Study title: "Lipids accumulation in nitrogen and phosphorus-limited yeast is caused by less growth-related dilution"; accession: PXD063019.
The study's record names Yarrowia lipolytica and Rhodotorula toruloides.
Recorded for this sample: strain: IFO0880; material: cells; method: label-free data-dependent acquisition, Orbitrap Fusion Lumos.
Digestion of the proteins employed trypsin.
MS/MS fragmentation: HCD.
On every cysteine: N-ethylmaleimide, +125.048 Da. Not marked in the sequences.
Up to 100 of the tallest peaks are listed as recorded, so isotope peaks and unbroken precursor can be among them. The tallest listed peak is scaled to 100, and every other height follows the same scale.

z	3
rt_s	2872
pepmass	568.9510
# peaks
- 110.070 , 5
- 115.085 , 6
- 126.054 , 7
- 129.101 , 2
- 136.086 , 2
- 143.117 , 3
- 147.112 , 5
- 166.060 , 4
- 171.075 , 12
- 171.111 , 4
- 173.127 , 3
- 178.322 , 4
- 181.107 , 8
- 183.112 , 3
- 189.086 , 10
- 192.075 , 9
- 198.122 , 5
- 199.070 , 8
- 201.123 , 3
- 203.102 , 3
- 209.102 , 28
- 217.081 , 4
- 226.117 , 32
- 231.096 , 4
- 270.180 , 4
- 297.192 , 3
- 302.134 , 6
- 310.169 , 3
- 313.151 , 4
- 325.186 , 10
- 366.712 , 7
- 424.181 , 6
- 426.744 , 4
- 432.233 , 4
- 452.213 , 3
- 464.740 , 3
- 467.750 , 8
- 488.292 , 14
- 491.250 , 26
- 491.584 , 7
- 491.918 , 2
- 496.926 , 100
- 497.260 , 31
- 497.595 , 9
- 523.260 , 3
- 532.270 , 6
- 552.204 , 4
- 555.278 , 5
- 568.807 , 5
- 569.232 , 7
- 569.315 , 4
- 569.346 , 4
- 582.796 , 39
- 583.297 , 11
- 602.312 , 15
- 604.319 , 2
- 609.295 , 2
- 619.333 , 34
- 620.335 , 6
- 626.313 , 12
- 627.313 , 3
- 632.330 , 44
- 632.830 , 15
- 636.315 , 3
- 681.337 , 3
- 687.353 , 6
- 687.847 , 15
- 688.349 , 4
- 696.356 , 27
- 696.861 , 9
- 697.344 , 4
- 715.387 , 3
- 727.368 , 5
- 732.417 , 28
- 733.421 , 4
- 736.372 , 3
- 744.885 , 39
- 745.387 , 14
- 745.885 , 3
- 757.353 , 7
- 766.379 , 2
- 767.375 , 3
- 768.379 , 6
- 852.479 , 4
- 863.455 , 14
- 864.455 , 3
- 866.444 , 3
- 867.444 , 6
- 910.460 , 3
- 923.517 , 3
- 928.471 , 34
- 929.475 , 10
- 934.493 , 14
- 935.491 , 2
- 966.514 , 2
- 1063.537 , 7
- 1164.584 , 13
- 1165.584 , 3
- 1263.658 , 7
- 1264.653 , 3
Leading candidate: ESPQVTEAMLMNRAK (0.99)
Modifications: none; Chemical formula: C70H121N21O24S2; Calculated mass: 1703.8335 Da; Bonds covered: 11 of 14; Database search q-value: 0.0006; Observed mass: 1703.831 Da; Residues the ladder does not order: E1-S2, N12-A14
Annotation:
| m/z | ion |
|---|---|
| 129.101 | y1-H2O |
| 147.112 | y1 |
| 189.086 | a2 |
| 198.122 | int PQ-CO |
| 199.070 | b2-H2O |
| 201.123 | y2-NH3 |
| 203.102 | int TE-CO |
| 217.081 | b2 |
| 226.117 | int PQ |
| 231.096 | int TE |
| 302.134 | int TEA |
| 310.169 | y5^2 |
| 313.151 | int SPQ |
| 325.186 | int PQV |
| 366.712 | y6^2 |
| 424.181 | b4-H2O |
| 432.233 | y7^2 |
| 467.750 | y8^2 |
| 488.292 | y4 |
| 496.926 | y13^3 |
| 497.260 | y13^3 isotope |
| 497.595 | y13^3 2nd isotope |
| 532.270 | y9^2 |
| 555.278 | int PQVTE |
| 582.796 | y10^2 |
| 583.297 | y10^2 isotope |
| 602.312 | y5-NH3 |
| 619.333 | y5 |
| 620.335 | y5 isotope |
| 626.313 | int PQVTEA |
| 627.313 | int PQVTEA isotope |
| 632.330 | y11^2 |
| 632.830 | y11^2 isotope |
| 687.353 | y12-H2O^2 |
| 687.847 | y12-NH3^2 |
| 688.349 | y12-NH3^2 isotope |
| 696.356 | y12^2 |
| 696.861 | y12^2 isotope |
| 715.387 | y6-NH3 |
| 732.417 | y6 |
| 733.421 | y6 isotope |
| 736.372 | y13-NH3^2 |
| 744.885 | y13^2 |
| 745.387 | y13^2 isotope |
| 745.885 | y13^2 2nd isotope |
| 863.455 | y7 |
| 864.455 | y7 isotope |
| 934.493 | y8 |
| 935.491 | y8 isotope |
| 1063.537 | y9 |
| 1164.584 | y10 |
| 1165.584 | y10 isotope |
| 1263.658 | y11 |
| 1264.653 | y11 isotope |